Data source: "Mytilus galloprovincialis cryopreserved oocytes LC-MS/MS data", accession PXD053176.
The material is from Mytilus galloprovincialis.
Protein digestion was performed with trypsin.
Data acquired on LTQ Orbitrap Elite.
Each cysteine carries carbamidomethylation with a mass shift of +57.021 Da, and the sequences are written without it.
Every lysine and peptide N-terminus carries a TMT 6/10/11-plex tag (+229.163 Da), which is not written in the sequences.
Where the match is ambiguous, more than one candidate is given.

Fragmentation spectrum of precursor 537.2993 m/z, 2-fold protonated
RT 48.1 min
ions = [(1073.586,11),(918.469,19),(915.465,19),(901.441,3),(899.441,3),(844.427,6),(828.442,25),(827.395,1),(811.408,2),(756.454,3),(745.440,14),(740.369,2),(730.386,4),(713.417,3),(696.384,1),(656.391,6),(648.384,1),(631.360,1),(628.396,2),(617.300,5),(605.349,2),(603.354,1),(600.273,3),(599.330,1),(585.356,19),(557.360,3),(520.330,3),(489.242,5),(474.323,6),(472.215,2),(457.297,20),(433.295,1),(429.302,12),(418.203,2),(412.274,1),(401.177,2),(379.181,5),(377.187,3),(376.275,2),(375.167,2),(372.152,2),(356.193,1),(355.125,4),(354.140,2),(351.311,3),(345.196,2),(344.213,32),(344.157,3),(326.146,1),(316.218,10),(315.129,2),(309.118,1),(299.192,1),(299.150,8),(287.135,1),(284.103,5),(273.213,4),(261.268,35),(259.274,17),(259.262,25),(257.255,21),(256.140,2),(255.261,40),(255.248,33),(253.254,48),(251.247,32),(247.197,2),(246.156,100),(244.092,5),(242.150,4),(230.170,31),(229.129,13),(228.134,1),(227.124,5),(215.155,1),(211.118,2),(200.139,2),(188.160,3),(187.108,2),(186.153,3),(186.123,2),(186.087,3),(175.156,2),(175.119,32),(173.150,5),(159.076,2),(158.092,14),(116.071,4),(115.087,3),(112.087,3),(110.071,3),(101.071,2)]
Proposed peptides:
1) NIQAGDAR - 0.99
Mods: only the fixed ones
Theoretical neutral mass: 1072.5828 Da
Precursor error: +1.2 ppm
Share of listed intensity explained: 46%
Species: Mytilus galloprovincialis
Observed mass: 1072.584 Da
Residues the ladder does not order: none
Marked peaks:
imm. Q 101.07
imm. R-NH3 112.09
y1-NH3 158.09
y1 175.12
y2-NH3 229.13
cleaved tag 230.17
internal-AGD 244.09
y2 246.16
internal-AGDA 315.13
a1 316.22
y3-NH3 344.16
b1 344.21
internal-QAGD 372.15
y4-NH3 401.18
y4 418.20
a2 429.30
b2 457.30
y5-NH3 472.22
y5 489.24
a3 557.36
b3 585.36
y6-NH3 600.27
y6 617.30
a4 628.40
b4 656.39
b5-NH3 696.38
b5 713.42
y7 730.39
b6-NH3 811.41
b6 828.44
precursor 1073.59